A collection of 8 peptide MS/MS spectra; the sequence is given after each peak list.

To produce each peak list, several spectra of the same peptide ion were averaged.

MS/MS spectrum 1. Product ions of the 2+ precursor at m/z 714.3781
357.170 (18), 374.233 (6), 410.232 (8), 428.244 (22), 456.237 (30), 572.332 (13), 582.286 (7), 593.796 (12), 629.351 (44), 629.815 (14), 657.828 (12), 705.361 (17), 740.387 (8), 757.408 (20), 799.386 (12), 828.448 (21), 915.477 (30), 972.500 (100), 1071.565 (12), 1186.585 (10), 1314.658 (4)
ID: LGAN(deam)VGSAQGPTGLGK, near certain
Share of listed intensity explained: 95%; Source protein: Photosystem II CP43 reaction center protein (psbC, P48187)
Labelled peaks: 374.233: y(4); 572.332: y(6); 629.351: y(7); 757.408: y(8); 828.448: y(9); 915.477: y(10); 972.500: y(11); 1071.565: y(12); 1186.585: y(13); 593.796: y(13)++; 1314.658: y(15); 657.828: y(15)++; 357.170: b(4); 456.237: b(5); 799.386: b(9); 740.387: y(8)-NH3; 582.286: b(7)-H2O; 428.244: a(5); 705.361: precursor-H2O++

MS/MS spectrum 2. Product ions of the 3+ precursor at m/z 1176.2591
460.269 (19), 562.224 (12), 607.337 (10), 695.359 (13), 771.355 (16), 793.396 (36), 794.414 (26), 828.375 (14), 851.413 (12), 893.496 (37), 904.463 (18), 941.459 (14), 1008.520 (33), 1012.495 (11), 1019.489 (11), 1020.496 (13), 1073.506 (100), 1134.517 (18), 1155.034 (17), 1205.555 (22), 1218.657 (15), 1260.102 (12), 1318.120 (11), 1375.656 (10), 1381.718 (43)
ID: IAGGPLGEVVDPLYPGGSFDPLGLADDPEAFAELK, very likely
Share of listed intensity explained: 79%; Source protein: Chlorophyll a-b binding protein 1, chloroplastic (CAB1, P12329)
Labelled peaks: 460.269: y(4); 607.337: y(5); 904.463: y(8); 1019.489: y(9); 1134.517: y(10); 1205.555: y(11); 1375.656: y(13); 793.396: y(15)++; 1073.506: y(21)++; 1155.034: y(22)++; 1260.102: y(24)++; 695.359: b(8); 893.496: b(10); 1008.520: b(11); 1218.657: b(13); 1381.718: b(14); 1020.496: y(9) M+1

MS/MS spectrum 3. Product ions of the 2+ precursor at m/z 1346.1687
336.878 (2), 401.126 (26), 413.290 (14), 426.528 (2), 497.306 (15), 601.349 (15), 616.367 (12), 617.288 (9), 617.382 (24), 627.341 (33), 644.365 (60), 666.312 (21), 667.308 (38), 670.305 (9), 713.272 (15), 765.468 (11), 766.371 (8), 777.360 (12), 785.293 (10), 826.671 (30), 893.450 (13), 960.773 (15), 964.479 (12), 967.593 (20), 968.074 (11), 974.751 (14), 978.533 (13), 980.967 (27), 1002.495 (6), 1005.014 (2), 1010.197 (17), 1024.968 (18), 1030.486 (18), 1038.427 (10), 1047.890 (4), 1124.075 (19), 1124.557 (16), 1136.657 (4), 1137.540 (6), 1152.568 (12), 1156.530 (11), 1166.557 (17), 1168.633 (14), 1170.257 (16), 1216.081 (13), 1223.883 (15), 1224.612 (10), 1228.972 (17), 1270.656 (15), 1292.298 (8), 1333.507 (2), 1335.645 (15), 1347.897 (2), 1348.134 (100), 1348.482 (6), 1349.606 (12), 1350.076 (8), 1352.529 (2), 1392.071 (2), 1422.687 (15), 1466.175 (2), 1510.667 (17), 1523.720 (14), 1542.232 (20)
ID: LFVGNLPYTYTSEELAQVFSEAGR, very likely
Share of listed intensity explained: 23%
Labelled peaks: 666.312: y(6); 893.450: y(8); 964.479: y(9); 1335.645: y(12); 1422.687: y(13); 1523.720: y(14); 1166.557: y(21)++; 1216.081: y(22)++; 644.365: b(6); 1168.633: b(10); 627.341: b(6)-NH3

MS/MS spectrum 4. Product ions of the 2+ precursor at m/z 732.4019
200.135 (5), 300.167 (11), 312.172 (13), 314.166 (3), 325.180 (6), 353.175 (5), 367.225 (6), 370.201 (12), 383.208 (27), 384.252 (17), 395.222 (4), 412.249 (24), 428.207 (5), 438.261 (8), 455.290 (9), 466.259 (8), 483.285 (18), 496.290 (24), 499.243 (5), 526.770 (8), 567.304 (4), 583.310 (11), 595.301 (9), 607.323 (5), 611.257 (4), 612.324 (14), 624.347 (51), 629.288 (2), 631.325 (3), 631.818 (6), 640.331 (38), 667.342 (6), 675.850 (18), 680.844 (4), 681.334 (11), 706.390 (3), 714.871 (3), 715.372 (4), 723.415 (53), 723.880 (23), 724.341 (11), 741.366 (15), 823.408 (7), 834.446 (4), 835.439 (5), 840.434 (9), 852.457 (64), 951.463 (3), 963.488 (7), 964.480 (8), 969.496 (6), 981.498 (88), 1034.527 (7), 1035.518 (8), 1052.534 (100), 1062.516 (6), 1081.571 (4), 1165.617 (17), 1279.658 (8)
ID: LANLAEEVQIAHR, near certain
Share of listed intensity explained: 88%; Source protein: Phosphoenolpyruvate carboxylase 1 (PEP1, P04711)
Labelled peaks: 312.172: y(2); 383.208: y(3); 496.290: y(4); 624.347: y(5); 723.415: y(6); 852.457: y(7); 981.498: y(8); 1052.534: y(9); 526.770: y(9)++; 1165.617: y(10); 583.310: y(10)++; 1279.658: y(11); 640.331: y(11)++; 675.850: y(12)++; 412.249: b(4); 483.285: b(5); 612.324: b(6); 741.366: b(7); 840.434: b(8); 1081.571: b(10); 607.323: y(5)-NH3; 706.390: y(6)-NH3; 834.446: y(7)-H2O; 963.488: y(8)-H2O; 1034.527: y(9)-H2O; 631.325: y(11)-H2O++; 631.818: y(11)-NH3++; 667.342: y(12)-NH3++; 395.222: b(4)-NH3; 466.259: b(5)-NH3; 595.301: b(6)-NH3; 724.341: b(7)-NH3; 823.408: b(8)-NH3; 951.463: b(9)-NH3; 384.252: a(4); 455.290: a(5); 723.880: precursor-NH3++; 314.166: LAE internal; 370.201: ANLA internal; 428.207: NLAE internal; 1035.518: y(9)-H2O M+1

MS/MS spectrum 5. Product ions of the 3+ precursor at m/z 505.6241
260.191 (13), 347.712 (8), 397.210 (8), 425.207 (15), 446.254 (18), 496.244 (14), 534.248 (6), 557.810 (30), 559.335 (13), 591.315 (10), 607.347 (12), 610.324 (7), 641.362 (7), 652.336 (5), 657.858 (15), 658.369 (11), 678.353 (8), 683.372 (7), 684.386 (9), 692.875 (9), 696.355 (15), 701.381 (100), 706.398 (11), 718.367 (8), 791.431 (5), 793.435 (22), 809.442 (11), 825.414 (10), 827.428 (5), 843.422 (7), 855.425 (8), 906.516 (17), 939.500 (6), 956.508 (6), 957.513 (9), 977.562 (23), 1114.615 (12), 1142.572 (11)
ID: ISTVHALSFLADLK, near certain
Share of listed intensity explained: 69%
Labelled peaks: 260.191: y(2); 446.254: y(4); 559.335: y(5); 706.398: y(6); 793.435: y(7); 906.516: y(8); 977.562: y(9); 1114.615: y(10); 557.810: y(10)++; 607.347: y(11)++; 657.858: y(12)++; 701.381: y(13)++; 809.442: b(8); 956.508: b(9); 692.875: y(13)-NH3++; 591.315: b(6)-H2O; 791.431: b(8)-H2O; 425.207: STVH internal; 658.369: y(12)++ M+1

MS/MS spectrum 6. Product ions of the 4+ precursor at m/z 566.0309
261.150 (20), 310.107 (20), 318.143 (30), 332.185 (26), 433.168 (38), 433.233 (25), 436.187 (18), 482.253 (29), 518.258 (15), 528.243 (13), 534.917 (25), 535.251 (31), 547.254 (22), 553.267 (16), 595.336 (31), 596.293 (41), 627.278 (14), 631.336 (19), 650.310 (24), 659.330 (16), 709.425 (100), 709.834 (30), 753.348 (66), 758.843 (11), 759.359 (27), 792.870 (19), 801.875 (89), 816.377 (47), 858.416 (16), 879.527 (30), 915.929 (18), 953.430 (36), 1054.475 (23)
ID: IM(ox)GLDLPSGGHLTHGYYTAGGK, near certain
Share of listed intensity explained: 74%
Labelled peaks: 261.150: y(3); 332.185: y(4); 433.233: y(5); 596.293: y(6); 759.359: y(7); 816.377: y(8); 953.430: y(9); 1054.475: y(10); 709.834: y(14)++; 753.348: y(15)++; 801.875: y(16)++; 534.917: y(16)+++; 858.416: y(17)++; 915.929: y(18)++; 318.143: b(3); 659.330: b(6); 792.870: y(16)-H2O++; 482.253: b(5)-CH4SO; 528.243: b(5)-H2O; 595.336: b(6)-CH4SO; 631.336: a(6); 433.168: M(ox)GLD internal; 436.187: PSGGH internal; 535.251: y(16)+++ M+1

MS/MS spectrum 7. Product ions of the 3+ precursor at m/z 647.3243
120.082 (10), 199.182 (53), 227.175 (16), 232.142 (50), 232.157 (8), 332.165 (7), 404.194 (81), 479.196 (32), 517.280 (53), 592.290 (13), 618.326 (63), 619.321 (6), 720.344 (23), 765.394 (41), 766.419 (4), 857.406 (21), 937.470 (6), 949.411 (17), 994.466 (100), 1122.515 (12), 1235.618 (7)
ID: IIPSFM(ox)LQGGDFTLGDGR, near certain
Share of listed intensity explained: 95%
Labelled peaks: 232.142: y(2); 404.194: y(4); 517.280: y(5); 618.326: y(6); 765.394: y(7); 937.470: y(9); 994.466: y(10); 1122.515: y(11); 1235.618: y(12); 857.406: y(16)++; 227.175: b(2); 199.182: a(2); 332.165: PSF internal; 479.196: PSFM(ox) internal; 592.290: PSFM(ox)L internal; 720.344: PSFM(ox)LQ internal; 120.082: imm F; 619.321: y(6) M+1

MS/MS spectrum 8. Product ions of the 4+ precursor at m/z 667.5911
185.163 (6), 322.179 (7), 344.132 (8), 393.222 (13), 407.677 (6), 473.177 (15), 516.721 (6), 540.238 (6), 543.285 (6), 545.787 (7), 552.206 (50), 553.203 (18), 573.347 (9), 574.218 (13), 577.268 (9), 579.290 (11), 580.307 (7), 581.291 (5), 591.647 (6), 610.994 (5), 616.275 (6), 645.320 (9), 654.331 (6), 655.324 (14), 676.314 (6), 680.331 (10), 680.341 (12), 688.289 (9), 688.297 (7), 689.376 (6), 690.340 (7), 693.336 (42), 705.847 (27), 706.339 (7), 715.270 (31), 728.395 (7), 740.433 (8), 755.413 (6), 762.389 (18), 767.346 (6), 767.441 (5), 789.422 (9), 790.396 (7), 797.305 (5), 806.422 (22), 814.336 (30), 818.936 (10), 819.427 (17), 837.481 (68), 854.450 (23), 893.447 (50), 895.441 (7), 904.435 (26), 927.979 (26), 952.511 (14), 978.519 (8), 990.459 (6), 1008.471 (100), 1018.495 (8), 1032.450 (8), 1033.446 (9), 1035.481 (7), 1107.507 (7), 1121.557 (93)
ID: HNGQNYVFALLTGYHDPPAGVQIR, very likely
Share of listed intensity explained: 24%
Labelled peaks: 740.433: y(7); 837.481: y(8); 952.511: y(9); 655.324: y(12)++; 705.847: y(13)++; 762.389: y(14)++; 818.936: y(15)++; 854.450: y(16)++; 927.979: y(17)++; 473.177: GYHD internal; 706.339: y(13)++ M+1; 819.427: y(15)++ M+1

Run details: The analysed material came from Zea mays. The fragmentation method was CID.